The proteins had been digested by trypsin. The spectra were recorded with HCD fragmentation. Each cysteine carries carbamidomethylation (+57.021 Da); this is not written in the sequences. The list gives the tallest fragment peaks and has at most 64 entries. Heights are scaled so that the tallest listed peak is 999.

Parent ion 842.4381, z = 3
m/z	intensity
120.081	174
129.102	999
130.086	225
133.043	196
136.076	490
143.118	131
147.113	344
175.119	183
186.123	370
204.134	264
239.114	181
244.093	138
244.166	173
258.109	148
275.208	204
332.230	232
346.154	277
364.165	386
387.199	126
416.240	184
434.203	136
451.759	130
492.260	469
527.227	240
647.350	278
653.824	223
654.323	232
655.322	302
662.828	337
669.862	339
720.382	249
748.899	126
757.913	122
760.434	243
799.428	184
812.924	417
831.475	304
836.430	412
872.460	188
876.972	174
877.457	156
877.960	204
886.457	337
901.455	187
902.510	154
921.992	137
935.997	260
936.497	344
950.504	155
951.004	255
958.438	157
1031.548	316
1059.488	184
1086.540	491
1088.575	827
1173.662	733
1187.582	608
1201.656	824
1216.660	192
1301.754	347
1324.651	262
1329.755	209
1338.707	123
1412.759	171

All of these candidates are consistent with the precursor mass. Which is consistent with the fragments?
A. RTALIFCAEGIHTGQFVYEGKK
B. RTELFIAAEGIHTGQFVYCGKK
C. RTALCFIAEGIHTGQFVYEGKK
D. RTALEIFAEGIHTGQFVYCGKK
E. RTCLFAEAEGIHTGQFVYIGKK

B, i.e. RTELFIAAEGIHTGQFVYCGKK. Totals of matched b and y ions: 3 for A, 27 for B, 3 for C, 24 for D and 3 for E.

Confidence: 99%
Matched peaks:
120.081 immonium F
129.102 y1-H2O
130.086 y1-NH3
133.043 immonium C(cam)
136.076 immonium Y
147.113 y1
186.123 internal GK
239.114 internal HT
258.109 internal AEG
275.208 y2
332.230 y3
346.154 internal CGK
387.199 b3
416.240 b7++
434.203 internal TGQF
451.759 b8++
492.260 y4
647.350 b5
653.824 y11-H2O++
654.323 y11-H2O++ 13C
655.322 y5
662.828 y11++
669.862 b12++
720.382 b13++
748.899 b14++
760.434 b6
812.924 b15++
831.475 b7
836.430 p-H2O+++
877.457 b16-H2O++
877.960 b16-H2O++ 13C
886.457 b16++
901.455 y7
902.510 b8
935.997 b17++
936.497 b17++ 13C
1031.548 b9
1086.540 y9
1088.575 b10
1173.662 a11
1187.582 y10
1201.656 b11
1324.651 y11
1338.707 b12